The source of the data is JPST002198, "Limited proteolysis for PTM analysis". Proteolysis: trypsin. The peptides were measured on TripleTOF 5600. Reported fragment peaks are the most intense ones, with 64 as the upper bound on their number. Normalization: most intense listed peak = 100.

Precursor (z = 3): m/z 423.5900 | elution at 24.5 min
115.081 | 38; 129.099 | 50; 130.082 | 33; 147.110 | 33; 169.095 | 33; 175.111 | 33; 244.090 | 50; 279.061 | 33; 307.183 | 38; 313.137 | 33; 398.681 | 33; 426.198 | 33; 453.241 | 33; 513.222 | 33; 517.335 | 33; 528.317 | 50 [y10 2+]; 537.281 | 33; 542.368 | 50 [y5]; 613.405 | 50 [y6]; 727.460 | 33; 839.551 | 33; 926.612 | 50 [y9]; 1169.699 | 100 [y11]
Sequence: VNESLLAGKPIK [fairly confident]
Elemental formula: C57H101N15O17
Calculated mass: 1267.7500 Da
Error: -1.4 ppm
Matched intensity: 32%
Bond coverage: 5 of 11
Source protein: Erythronate-4-phosphate dehydrogenase (pdxB, Q8XCR0)
Taxon: Escherichia coli
Observed mass: 1267.748 Da